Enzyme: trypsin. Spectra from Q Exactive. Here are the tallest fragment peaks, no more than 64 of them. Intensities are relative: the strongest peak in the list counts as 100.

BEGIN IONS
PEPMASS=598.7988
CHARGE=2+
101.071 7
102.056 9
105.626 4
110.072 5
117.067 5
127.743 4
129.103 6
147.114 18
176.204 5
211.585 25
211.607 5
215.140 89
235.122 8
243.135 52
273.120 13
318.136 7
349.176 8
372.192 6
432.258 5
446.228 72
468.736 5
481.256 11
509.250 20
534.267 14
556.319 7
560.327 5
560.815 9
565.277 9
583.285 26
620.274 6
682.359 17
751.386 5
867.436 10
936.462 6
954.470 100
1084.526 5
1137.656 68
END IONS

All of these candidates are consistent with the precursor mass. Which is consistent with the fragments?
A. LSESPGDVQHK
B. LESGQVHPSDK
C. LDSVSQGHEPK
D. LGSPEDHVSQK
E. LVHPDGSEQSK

(B)
Counting the matched b and y ions gives 2 for A, 9 for B, 1 for C, 1 for D and 1 for E.

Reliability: very strong, 99%
Fragment annotation: immonium Q (101.071), immonium E (102.056), immonium H (110.072), y1-H2O (129.103), y1 (147.114), a2 (215.140), int HP (235.122), b2 (243.135), int SGQ (273.120), y3 (349.176), int SGQV (372.192), y4 (446.228), y9-H2O^2 (468.736), y5-H2O (565.277), y5 (583.285), y6 (682.359), b7 (751.386), y8 (867.436), y9-H2O (936.462), y9 (954.470)